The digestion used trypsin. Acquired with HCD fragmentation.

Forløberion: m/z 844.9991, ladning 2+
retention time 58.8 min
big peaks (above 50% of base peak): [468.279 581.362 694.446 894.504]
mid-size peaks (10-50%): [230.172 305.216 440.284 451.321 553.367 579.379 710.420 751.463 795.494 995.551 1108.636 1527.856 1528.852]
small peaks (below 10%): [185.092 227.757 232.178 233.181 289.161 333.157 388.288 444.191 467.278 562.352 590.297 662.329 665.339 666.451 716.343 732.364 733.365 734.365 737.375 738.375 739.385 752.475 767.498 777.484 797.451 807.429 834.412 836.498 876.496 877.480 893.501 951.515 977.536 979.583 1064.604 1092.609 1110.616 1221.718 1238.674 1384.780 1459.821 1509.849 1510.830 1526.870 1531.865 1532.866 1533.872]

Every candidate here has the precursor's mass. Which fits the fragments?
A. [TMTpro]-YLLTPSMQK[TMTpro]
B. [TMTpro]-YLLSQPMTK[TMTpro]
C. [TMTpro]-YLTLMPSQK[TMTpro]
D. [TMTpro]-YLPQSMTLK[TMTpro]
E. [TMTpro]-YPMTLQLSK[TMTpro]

Option A, [TMTpro]-YLLTPSMQK[TMTpro]. Compare the matched b and y ions: 15 for A, 8 for B, 10 for C, 7 for D and 4 for E.

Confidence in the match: 99%
What each peak is:
451.32,y1
579.38,y2
710.42,y3
797.45,y4
894.50,y5
995.55,y6
1108.64,y7
1221.72,y8
468.28,b1
581.36,b2
694.45,b3
795.49,b4
979.58,b6
1110.62,b7
1238.67,b8
562.35,y2-NH3
876.50,y5-H2O
877.48,y5-NH3
977.54,y6-H2O
777.48,b4-H2O
1092.61,b7-H2O
440.28,a1
553.37,a2
666.45,a3
767.50,a4
185.09,internal-PS
444.19,internal-PSMQ
305.22,tag ion